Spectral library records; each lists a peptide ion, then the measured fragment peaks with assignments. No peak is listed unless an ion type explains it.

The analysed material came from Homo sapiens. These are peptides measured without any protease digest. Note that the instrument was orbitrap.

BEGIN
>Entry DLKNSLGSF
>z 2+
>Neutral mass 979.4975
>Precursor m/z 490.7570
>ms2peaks
(84.082; 20) "Imm-K-NH3"
(86.097; 34) "Imm-L/I"
(88.040; 5) "a1"
(117.067; 4) "internal GS-CO"
(120.081; 71) "Imm-F"
(145.061; 9) "internal GS"
(166.087; 100) "y1"
(171.113; 3) "internal LG"
(201.124; 54) "a2"
(202.083; 2) "internal NS"
(229.119; 7) "b2"
(235.109; 5) "y2-H2O"
(253.119; 27) "y2"
(292.130; 17) "y3-H2O"
(310.140; 2) "y3"
(315.168; 4) "internal NSL"
(372.189; 2) "internal NSLG"
(443.260; 4) "a4"
(453.246; 2) "b4-H2O"
(471.256; 3) "b4"
(558.289; 9) "b5"
(671.371; 2) "b6"
(728.393; 4) "b7"
(734.383; 7) "y7-H2O"
(752.395; 14) "y7"
END
Conf.: firm